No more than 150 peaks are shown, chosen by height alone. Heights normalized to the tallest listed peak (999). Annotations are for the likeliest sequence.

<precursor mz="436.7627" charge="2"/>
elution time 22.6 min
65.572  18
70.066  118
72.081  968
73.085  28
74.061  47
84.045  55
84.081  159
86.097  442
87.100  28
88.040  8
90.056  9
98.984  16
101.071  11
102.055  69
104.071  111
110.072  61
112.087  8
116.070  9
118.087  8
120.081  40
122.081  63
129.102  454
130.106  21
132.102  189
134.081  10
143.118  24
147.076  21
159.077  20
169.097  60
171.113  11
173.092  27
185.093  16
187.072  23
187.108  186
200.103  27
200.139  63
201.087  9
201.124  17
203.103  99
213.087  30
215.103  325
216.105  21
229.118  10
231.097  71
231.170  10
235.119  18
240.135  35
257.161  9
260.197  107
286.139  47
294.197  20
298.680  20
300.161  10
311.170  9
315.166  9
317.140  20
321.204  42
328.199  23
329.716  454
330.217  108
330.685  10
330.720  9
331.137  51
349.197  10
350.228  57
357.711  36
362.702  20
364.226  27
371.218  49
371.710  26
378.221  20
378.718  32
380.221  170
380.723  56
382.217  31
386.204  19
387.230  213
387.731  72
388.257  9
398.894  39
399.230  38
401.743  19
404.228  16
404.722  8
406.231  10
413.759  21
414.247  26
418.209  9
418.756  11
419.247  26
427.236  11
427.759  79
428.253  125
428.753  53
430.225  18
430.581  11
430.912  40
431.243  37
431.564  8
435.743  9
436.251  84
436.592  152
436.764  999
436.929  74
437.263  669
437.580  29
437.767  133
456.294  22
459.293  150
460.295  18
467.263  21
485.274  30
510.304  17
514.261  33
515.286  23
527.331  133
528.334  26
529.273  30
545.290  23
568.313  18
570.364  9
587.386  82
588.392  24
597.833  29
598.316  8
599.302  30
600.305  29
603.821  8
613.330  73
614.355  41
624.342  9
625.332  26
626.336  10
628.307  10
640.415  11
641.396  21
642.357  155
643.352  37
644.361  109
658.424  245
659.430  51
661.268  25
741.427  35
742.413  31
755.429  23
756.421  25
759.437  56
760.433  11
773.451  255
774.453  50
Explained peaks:
* 132.102 = y1 +L
* 260.197 = y2 +K
* 388.257 = y3 +Q
* 459.293 = y4 +A
* 587.386 = y5 +K
* 294.197 = y5(2+)
* 658.424 = y6 +A
* 329.716 = y6(2+)
* 773.451 = y7 +D
* 387.230 = y7(2+)
* 215.103 = b2 +VD
* 286.139 = b3 +A
* 485.274 = b5 +KA
* 613.330 = b6 +Q
* 741.427 = b7 +K
* 371.218 = b7(2+)
* 570.364 = y5-NH3
* 641.396 = y6-NH3
* 321.204 = y6-NH3(2+)
* 756.421 = y7-NH3
* 378.221 = y7-H2O(2+)
* 378.718 = y7-NH3(2+)
* 467.263 = b5-H2O
* 362.702 = b7-NH3(2+)
* 187.108 = a2
* 427.759 = prec-H2O(2+)
* 428.253 = prec-NH3(2+)
* 436.764 = prec(2+)
* 159.077 = int DA-CO
* 187.072 = int DA
* 200.103 = int AQ
* 200.139 = int AK
* 257.161 = int QK
* 315.166 = int DAK
* 328.199 = int KAQ
* 386.204 = int DAKA
* 456.294 = int KAQK
* 72.081 = immonium V
* 84.045 = immonium Q-NH3
* 84.081 = immonium K-NH3
* 86.097 = immonium L/I
* 88.040 = immonium D
* 101.071 = immonium Q
* 73.085 = immonium V M+1
* 87.100 = immonium L/I M+1
* 216.105 = b2 M+1
* 330.217 = y6(2+) M+1
* 330.720 = y6(2+) M+2
* 387.731 = y7(2+) M+1
* 428.753 = prec-NH3(2+) M+1
* 437.263 = prec(2+) M+1
* 437.767 = prec(2+) M+2
* 460.295 = y4 M+1
* 588.392 = y5 M+1
* 659.430 = y6 M+1
* 774.453 = y7 M+1
Putative peptide: VDAKAQKL, probability 0.99
PTMs: none
Formula: C38H69N11O12
Calculated monoisotopic mass: 871.5127 Da
Precursor error: -2.1 ppm
Matched intensity: 65%
Source protein: ATP-citrate synthase (ACLY, P53396)
Organism: Homo sapiens
Measured neutral mass: 871.511 Da
Order not shown by the fragments: none

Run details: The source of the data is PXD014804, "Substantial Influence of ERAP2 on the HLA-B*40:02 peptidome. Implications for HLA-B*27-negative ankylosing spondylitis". The material is from Homo sapiens. The peptides under study were measured in the absence of a protease digestion step. Spectra from Q Exactive, fragmentation method HCD.